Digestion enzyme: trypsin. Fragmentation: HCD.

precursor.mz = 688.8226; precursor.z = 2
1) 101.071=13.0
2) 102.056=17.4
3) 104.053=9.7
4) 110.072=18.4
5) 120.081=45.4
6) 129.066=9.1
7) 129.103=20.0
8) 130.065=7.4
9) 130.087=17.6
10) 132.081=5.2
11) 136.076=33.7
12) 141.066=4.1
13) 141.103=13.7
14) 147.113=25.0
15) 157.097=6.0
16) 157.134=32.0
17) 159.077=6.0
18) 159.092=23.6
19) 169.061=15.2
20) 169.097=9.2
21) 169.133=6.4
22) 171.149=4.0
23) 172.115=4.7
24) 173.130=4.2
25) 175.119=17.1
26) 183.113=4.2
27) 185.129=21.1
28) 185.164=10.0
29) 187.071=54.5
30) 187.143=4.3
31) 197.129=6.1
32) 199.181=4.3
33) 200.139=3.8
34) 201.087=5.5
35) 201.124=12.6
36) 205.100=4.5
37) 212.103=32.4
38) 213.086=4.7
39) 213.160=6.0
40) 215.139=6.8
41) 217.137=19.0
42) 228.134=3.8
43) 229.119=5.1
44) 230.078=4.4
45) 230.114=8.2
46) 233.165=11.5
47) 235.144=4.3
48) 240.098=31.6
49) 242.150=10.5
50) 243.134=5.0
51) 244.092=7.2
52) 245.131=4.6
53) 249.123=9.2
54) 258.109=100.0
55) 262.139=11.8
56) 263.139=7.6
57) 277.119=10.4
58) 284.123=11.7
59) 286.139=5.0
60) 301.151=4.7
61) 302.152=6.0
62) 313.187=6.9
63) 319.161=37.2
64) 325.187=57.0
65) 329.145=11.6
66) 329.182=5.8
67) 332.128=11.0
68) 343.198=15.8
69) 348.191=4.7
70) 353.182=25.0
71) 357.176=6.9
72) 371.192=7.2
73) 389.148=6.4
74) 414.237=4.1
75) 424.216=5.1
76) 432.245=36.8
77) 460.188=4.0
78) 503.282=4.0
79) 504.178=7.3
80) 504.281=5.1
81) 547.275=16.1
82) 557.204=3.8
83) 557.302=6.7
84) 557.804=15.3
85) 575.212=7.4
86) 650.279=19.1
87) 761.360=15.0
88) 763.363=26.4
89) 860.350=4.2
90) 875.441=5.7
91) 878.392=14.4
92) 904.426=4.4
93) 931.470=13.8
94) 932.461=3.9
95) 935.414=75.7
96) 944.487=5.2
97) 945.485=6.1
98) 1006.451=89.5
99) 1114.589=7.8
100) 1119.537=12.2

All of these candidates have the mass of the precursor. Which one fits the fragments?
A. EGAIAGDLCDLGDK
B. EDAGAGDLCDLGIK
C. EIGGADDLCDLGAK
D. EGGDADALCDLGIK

Answer: A (EGAIAGDLCDLGDK). Matching the b and y ions to the spectrum gives 14 for A, 1 for B, 4 for C and 3 for D.

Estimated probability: 0.99
Peak identities: [(101.071, "internal GA-CO"), (102.056, "a1"), (129.066, "internal GA"), (129.103, "y1-H2O"), (130.087, "y1-NH3"), (147.113, "y1"), (157.134, "internal AI-CO"), (159.077, "a2"), (169.061, "b2-H2O"), (185.129, "internal AI"), (187.071, "b2"), (201.124, "internal DL-CO"), (229.119, "internal DL"), (230.114, "a3"), (240.098, "b3-H2O"), (242.150, "internal GAI"), (244.092, "internal AGD"), (258.109, "b3"), (262.139, "y2"), (286.139, "internal GDL"), (301.151, "y3-H2O"), (313.187, "internal GAIA"), (319.161, "y3"), (332.128, "internal DLC"), (343.198, "a4"), (353.182, "b4-H2O"), (357.176, "internal IAGD"), (371.192, "b4"), (389.148, "internal GDLC"), (414.237, "y4-H2O"), (424.216, "b5-H2O"), (432.245, "y4"), (547.275, "y5"), (650.279, "y6"), (763.363, "y7"), (878.392, "y8"), (935.414, "y9"), (1006.451, "y10"), (1119.537, "y11")]